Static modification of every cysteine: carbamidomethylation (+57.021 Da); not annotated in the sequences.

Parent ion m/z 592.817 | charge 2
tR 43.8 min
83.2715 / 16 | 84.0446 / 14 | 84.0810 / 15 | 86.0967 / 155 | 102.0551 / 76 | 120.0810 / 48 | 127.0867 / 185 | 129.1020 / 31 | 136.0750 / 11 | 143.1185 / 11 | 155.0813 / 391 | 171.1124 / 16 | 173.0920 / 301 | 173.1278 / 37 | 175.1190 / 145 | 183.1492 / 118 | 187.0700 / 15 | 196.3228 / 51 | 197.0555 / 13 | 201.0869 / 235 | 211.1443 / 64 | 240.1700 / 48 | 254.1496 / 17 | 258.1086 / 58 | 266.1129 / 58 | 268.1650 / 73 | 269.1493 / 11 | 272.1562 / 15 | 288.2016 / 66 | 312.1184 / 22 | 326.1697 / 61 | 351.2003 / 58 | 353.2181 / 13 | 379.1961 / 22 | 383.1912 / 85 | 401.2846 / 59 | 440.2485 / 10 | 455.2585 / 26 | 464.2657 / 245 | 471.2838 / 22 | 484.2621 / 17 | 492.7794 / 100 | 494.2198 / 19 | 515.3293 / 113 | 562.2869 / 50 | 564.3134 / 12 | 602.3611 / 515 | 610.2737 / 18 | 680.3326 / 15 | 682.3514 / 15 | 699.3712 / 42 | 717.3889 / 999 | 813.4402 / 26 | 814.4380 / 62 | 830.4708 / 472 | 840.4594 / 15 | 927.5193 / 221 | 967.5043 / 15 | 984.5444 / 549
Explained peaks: 84.0446 -> imm E-H2O | 86.0967 -> imm L/I | 102.0551 -> imm E | 127.0867 -> int(GP-CO) | 155.0813 -> int(GP) | 173.0920 -> a_2 | 175.1190 -> y_1 | 183.1492 -> int(PL-CO) | 187.0700 -> int(EG) | 201.0869 -> b_2 | 211.1443 -> int(PL) | 258.1086 -> b_3 | 268.1650 -> int(GPL) | 288.2016 -> y_2 | 326.1697 -> int(PLD) | 383.1912 -> int(GPLD) | 401.2846 -> y_3 | 455.2585 -> y_8-H2O++ | 464.2657 -> y_8++ | 484.2621 -> y_9-NH3++ | 492.7794 -> y_9++ | 515.3293 -> y_4 | 602.3611 -> y_5 | 699.3712 -> y_6-H2O | 717.3889 -> y_6 | 813.4402 -> y_7-NH3 | 830.4708 -> y_7 | 927.5193 -> y_8 | 984.5444 -> y_9
Best hit: AEGPLDSNLIR - confident, 99%
Mods: none | Molecular formula: C50H85N15O18 | Calculated mass: 1183.6197 Da | Matched intensity: 88% | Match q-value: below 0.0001

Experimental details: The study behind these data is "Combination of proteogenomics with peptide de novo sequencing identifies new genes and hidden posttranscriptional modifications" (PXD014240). Taxonomy: Sordaria macrospora. Experimental condition: strain: R19027 (wild type); genotype: wild type; genome: PRJNA391581; material: mycelium; time: 7 days; medium: BMM liquid medium; method: trypsin digestion, pH 8. Digested with trypsin.